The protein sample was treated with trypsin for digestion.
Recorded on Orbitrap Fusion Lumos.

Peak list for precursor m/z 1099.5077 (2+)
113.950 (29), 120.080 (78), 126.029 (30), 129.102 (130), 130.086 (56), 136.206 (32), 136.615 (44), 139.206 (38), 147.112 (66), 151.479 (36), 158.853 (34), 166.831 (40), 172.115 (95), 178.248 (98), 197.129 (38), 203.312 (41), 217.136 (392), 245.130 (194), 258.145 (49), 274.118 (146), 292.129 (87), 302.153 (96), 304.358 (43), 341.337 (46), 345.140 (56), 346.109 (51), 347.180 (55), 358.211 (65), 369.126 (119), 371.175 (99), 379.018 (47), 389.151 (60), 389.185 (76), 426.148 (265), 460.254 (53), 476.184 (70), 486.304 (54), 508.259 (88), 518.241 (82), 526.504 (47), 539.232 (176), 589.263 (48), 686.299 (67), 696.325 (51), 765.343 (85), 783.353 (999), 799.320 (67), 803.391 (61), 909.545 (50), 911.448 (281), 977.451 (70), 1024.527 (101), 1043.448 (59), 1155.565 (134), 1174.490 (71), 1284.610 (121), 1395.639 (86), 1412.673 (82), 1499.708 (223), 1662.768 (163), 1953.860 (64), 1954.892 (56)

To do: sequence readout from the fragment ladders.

For the precursor at m/z 1099.5077 in charge state 2+, the neutral mass is 2197.001 Da.

y-ion ladder, read starting at the C-terminus, from H2O plus a proton (19.018):
y1 147.112: +128.094 = K
y2 369.126: +222.014 = C(+119.00)
y3 426.148: +57.022 = G
y4 539.232: +113.084 = L/I
y5 686.299: +147.067 = F
y6 783.353: +97.054 = P
y7 911.448: +128.095 = K
y8 1024.527: +113.079 = L/I
y9 1155.565: +131.038 = M
y10 1284.610: +129.045 = E
y11 1412.673: +128.063 = Q
y12 1499.708: +87.035 = S
y13 1662.768: +163.060 = Y
Step from the last y ion to MH+: 535.24 = an open gap

Beginning at a proton (1.007), read the b ions from the N-terminus:
b2 245.130: +244.123 = a gap that fits F + P, or L/I + M (order open)
b3 302.153: +57.023 = G
b4 389.185: +87.032 = S
b(n) 1043.448: +654.263 = an open gap
b(n) 1174.490: +131.042 = M

Given the precursor mass, the b ion at 389.185 and the y ion at 1662.768 break bonds that are 147.06 apart: F

Combined: (244.123 Da)GSFYSQEMLKPFLGC[Cysteinyl]K. These steps give only the mass of each gap. Any L could be I.

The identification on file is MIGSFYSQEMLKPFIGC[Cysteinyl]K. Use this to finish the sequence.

244.123 Da is MI, whose residues add up to 244.125.
Calculated mass 2197.008 Da; observed 2197.001 Da.

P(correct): 90%
Identified fragments: immonium F (120.080); y1-18 (129.102); y1-17 (130.086); y1 (147.112); a2 (217.136); b2 (245.130); internal IGS (258.145); internal GSF-18 (274.118); internal GSF (292.129); b3 (302.153); internal SQE (345.140); internal PFI (358.211); y2 (369.126); b4-18 (371.175); internal QEM (389.151); b4 (389.185); y3 (426.148); internal SQEM (476.184); internal LKPF (486.304); b5-18 (518.241); y4 (539.232); y5 (686.299); y6 (783.353); y7 (911.448); y16^2 (977.451); y8 (1024.527); b9 (1043.448); y9 (1155.565); b10 (1174.490); y10 (1284.610); y11-17 (1395.639); y11 (1412.673); y12 (1499.708); y13 (1662.768)